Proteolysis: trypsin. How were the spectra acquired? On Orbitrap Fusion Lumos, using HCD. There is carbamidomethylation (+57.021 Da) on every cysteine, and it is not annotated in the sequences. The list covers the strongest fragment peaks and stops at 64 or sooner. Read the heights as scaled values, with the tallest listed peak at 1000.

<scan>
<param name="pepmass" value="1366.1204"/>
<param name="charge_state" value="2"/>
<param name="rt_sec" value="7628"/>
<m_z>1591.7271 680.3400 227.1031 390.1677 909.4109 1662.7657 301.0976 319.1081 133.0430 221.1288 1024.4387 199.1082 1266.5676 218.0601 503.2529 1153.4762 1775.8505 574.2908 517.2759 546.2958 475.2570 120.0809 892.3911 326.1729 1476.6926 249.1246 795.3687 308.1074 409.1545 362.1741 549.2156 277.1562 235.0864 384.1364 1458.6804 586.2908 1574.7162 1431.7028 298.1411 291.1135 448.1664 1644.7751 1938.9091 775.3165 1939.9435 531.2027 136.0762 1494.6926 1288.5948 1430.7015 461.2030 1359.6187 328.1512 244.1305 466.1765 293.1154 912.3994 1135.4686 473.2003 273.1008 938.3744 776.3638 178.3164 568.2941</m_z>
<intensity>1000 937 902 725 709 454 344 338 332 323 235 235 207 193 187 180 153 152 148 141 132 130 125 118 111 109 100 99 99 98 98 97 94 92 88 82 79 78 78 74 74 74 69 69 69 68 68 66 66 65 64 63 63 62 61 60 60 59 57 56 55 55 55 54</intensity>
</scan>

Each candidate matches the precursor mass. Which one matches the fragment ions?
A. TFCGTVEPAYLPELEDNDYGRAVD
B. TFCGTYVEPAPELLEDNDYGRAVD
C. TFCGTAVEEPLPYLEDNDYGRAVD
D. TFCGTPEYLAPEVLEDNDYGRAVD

D. How many b and y ions match? 11 for A, 10 for B, 10 for C and 15 for D.

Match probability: 0.99
Identified fragments: 120.0809: Imm-F, 133.0430: Imm-C(cam), 136.0762: Imm-Y, 199.1082: internal TP, 218.0601: internal CG, 221.1288: a2, 227.1031: internal PE, 249.1246: b2, 277.1562: internal YL, 293.1154: internal EY, 298.1411: internal APE, 301.0976: internal CGT-H2O, 308.1074: internal FC, 319.1081: internal CGT, 326.1729: internal PEV, 328.1512: internal TPE, 390.1677: internal PEY, 409.1545: b3, 448.1664: b4-H2O, 466.1765: b4, 503.2529: internal PEYL, 517.2759: y5, 549.2156: b5-H2O, 574.2908: internal PEYLA, 680.3400: y6, 775.3165: b7-H2O, 795.3687: y7, 892.3911: y8-NH3, 909.4109: y8, 938.3744: b8-H2O, 1024.4387: y9, 1135.4686: y10-H2O, 1153.4762: y10, 1266.5676: y11, 1494.6926: y13, 1574.7162: y14-NH3, 1591.7271: y14, 1644.7751: y15-H2O, 1662.7657: y15, 1775.8505: y16, 1938.9091: y17